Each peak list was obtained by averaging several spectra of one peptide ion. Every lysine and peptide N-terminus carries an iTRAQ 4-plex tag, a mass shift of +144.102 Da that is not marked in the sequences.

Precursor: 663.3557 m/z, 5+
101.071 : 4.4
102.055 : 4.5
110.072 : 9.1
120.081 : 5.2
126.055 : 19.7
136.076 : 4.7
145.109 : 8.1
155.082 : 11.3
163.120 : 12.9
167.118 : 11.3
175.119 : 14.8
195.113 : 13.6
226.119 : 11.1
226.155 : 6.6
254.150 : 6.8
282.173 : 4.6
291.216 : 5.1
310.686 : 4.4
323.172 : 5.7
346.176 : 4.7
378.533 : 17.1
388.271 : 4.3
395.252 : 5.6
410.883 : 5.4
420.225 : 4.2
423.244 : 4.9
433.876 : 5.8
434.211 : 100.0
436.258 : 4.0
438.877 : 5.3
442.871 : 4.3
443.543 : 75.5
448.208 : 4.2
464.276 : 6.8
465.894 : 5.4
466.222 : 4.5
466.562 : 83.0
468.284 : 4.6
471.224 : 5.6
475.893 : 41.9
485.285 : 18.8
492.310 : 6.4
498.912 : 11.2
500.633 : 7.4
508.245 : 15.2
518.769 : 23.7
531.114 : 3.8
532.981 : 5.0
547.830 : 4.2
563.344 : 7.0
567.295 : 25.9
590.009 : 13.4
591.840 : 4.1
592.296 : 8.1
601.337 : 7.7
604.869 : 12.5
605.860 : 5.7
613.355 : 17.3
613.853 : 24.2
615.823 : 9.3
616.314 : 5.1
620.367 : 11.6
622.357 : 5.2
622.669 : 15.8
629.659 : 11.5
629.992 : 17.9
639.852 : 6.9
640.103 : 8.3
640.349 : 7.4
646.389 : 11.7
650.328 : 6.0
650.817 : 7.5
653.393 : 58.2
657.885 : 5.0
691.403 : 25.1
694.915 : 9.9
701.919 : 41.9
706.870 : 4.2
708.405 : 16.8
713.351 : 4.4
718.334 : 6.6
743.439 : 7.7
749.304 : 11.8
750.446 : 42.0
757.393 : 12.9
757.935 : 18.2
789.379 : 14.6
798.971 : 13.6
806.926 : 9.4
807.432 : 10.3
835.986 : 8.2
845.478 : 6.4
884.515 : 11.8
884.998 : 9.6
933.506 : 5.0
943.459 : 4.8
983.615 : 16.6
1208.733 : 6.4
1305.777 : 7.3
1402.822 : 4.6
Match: VISHDRDS[Phospho]PPPPPPPPPPPQPQPTLKR
How sure: leaning, 70%
Could also be: VIS[Phospho]HDRDSPPPPPPPPPPPQPQPTLKR, doubtful, 30%
The site of the modification is ambiguous.
Protein: Protein virilizer homolog (Virma, A2AIV2) | Protein's organism: Mus musculus
Peak annotations, assuming the first: 101.071 -> Imm-Q; 110.072 -> Imm-H; 145.109 -> whole tag; 175.119 -> y1; 282.173 -> b4-H2O^2; 323.172 -> b7^3; 420.225 -> int. PPPQ; 443.543 -> b10^3; 468.284 -> y11^3; 475.893 -> b11^3; 492.310 -> y7^2; 500.633 -> y12^3; 508.245 -> b12^3; 518.769 -> b8-H3PO4^2; 532.981 -> y13^3; 547.830 -> y8-NH3^2; 563.344 -> b4-H2O; 567.295 -> b9-H3PO4^2; 604.869 -> y9^2; 615.823 -> b10-H3PO4^2; 616.314 -> b10-H3PO4^2 13C; 653.393 -> y10^2; 701.919 -> y11^2; 750.446 -> y12^2; 798.971 -> y13^2; 983.615 -> y7; 1208.733 -> y9; 1305.777 -> y10; 1402.822 -> y11

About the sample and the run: Organism(s): Mus musculus. Spectra were acquired by HCD fragmentation.